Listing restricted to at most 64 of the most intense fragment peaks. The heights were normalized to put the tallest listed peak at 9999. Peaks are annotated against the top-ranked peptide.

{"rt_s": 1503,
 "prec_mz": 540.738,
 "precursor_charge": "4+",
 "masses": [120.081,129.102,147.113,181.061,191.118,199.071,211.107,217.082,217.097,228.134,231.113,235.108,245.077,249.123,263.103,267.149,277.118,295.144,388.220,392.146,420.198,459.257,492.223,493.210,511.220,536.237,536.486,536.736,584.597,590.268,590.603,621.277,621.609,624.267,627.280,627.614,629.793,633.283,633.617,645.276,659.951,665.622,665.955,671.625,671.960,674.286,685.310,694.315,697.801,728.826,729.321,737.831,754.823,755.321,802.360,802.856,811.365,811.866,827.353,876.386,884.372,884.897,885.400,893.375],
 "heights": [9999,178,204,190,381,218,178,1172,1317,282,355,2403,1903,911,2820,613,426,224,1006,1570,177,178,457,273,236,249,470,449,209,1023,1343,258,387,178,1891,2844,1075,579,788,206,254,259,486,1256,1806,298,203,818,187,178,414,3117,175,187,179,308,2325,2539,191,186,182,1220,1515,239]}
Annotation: imm. F at 120.081 | FDE internal at 392.146 | y4+ at 388.220 | p-NH3++++ at 536.486 | p-NH3++++ 13C at 536.736 | b2+ at 228.134 | p-H2O++++ at 536.237 | EFFS internal at 511.220 | y1+ at 147.113 | b11-H2O++ at 697.801 | b7-H2O+ at 884.372 | b2-NH3+ at 211.107 | y5+ at 459.257 | y1-H2O+ at 129.102
Ranked matches:
- INH(ox)CRFDEFFSEGCAPGSK (confidence 30%)

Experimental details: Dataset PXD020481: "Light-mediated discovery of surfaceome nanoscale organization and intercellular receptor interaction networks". Thiorhodamine-coupled holo-transferrin in D2O PBS ± 5 mM biocytin-hydrazide, illuminated at 590 nm for 15 min or kept dark; trypsin digest, C18 cleanup; nanoLC C18 reversed phase, Orbitrap DDA, HCD; open modification search. Recorded for this sample: organism: Homo sapiens; material: purified holo-transferrin coupled to thiorhodamine singlet oxygen generator; biocytin-hydrazide: none; method: nanoLC reversed phase C18, Orbitrap Fusion Lumos, data-dependent acquisition. The proteins underwent trypsin digestion. Fragmentation type: HCD.